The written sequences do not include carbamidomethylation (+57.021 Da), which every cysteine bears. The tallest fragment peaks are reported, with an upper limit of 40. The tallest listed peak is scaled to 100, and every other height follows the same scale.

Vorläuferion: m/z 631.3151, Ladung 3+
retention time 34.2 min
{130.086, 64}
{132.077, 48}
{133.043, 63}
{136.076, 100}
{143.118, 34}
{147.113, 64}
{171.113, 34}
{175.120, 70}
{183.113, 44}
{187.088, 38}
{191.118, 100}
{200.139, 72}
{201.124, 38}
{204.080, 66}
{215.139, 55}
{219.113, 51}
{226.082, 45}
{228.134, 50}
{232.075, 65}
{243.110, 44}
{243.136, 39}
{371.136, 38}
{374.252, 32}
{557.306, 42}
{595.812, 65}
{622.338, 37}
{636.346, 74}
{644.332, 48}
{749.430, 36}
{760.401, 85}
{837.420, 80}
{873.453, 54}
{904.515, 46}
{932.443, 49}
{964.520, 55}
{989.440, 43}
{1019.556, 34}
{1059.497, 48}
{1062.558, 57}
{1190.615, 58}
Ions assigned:
mz,ion
175.120,y1+ +R
374.252,y3+ +AK
636.346,y5+ +FD
749.430,y6+ +I
964.520,y8+ +NT
1190.615,y10+ +PE
595.812,y10++
243.110,b2+ +NQ
226.082,b2-NH3+
133.043,C(cam) immonium
Candidate sequences: {"NQCALNPENTIFDAKR selected as M+1": "90%"}
Elemental formula: C79H127N25O27S; Bonds covered: 7 of 15; Observed mass: 1890.923 Da (M+1 peak)

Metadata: The sample originates from Giardia duodenalis assemblage B. Recorded for this sample: strain: WBC6; material: trophozoites; genotype: wild type (untransfected); medium: modified TYI-S-33. Enzyme: trypsin. Instrument used: Q Exactive HF. Fragmentation used: HCD.